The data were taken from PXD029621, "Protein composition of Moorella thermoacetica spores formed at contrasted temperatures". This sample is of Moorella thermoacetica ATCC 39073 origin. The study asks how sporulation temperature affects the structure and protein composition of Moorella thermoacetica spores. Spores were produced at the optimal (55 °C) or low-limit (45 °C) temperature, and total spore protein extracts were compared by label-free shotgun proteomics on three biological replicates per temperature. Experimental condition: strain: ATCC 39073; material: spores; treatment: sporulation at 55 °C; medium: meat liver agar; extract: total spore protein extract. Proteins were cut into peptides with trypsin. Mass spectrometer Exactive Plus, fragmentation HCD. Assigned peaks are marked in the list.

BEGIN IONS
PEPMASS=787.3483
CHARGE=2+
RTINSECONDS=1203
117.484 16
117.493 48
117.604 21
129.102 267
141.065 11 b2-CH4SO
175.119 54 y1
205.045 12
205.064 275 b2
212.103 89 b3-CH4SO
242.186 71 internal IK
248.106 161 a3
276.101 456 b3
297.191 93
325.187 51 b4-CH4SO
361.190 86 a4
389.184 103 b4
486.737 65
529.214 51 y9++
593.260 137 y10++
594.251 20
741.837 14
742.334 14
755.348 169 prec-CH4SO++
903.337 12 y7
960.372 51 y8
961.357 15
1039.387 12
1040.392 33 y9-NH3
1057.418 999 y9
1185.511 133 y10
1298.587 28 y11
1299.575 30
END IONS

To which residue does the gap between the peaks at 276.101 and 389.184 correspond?
Gap: 113.083 | Match: leucine or isoleucine (L/I) | Residue mass: 113.084

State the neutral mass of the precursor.
The m/z less the proton mass (1.00728), all multiplied by 2, is 1572.682 Da.

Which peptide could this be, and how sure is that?
M[Oxidation]GAIKPGGSTC[Carbamidomethyl]YC[Carbamidomethyl]R (almost certain)